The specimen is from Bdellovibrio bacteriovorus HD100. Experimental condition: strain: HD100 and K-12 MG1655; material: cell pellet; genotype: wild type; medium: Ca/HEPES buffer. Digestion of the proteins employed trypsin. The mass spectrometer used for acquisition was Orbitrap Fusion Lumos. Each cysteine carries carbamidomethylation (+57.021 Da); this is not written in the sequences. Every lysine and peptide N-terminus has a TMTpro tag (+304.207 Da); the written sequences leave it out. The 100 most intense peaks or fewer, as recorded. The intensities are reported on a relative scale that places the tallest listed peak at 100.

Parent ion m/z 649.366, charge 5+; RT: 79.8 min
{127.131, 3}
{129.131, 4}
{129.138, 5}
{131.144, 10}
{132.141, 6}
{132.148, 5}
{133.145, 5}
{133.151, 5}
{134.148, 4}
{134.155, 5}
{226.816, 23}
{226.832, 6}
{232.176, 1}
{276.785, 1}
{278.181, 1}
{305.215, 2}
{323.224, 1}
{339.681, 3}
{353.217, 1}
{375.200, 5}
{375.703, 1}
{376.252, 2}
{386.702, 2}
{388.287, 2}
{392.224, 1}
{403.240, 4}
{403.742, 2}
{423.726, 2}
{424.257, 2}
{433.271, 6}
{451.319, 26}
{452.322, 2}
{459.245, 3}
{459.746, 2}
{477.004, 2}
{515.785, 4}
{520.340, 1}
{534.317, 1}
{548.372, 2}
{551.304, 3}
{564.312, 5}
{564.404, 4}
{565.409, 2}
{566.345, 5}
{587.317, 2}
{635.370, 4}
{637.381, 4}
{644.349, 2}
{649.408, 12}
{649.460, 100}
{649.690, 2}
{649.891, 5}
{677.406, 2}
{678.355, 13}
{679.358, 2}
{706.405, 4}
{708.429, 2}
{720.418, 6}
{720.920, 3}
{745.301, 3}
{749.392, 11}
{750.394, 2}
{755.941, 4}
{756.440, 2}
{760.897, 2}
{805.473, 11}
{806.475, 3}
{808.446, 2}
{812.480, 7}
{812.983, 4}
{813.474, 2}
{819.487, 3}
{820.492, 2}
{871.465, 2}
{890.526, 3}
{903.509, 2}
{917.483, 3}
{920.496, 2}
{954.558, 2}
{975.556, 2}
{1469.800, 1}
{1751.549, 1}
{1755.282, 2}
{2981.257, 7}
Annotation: 127.131: reporter; 129.131: reporter; 129.138: reporter; 131.144: reporter; 132.141: reporter; 132.148: reporter; 133.145: reporter; 133.151: reporter; 134.148: reporter; 134.155: reporter; 305.215: whole tag; 353.217: internal APAI; 376.252: b1; 403.240: y5 2+; 403.742: y5 2+ isotope; 424.257: internal PAIAA; 433.271: b2; 451.319: y1; 452.322: y1 isotope; 520.340: internal SK; 564.312: b3; 566.345: y2; 587.317: internal PAIAAY; 635.370: internal SKD; 637.381: y3; 678.355: b4; 679.358: b4 isotope; 706.405: internal ASKD; 720.418: y8 2+; 720.920: y8 2+ isotope; 749.392: b5; 750.394: b5 isotope; 755.941: y9 2+; 756.440: y9 2+ isotope; 805.473: y5; 806.475: y5 isotope; 812.480: y10 2+; 812.983: y10 2+ isotope; 890.526: y12 2+; 917.483: b7; 920.496: y6; 954.558: y13 2+
Proposed sequence: AGMNAPAIAAYQGVLASKDPAADK
Reliability: 0.99
Calculated monoisotopic mass: 3241.7951 Da
Intensity explained: 47%
Bond coverage: 16 of 23
Protein match: Adventurous gliding motility protein U (agmU, Q6MPL7)
Species: Bdellovibrio bacteriovorus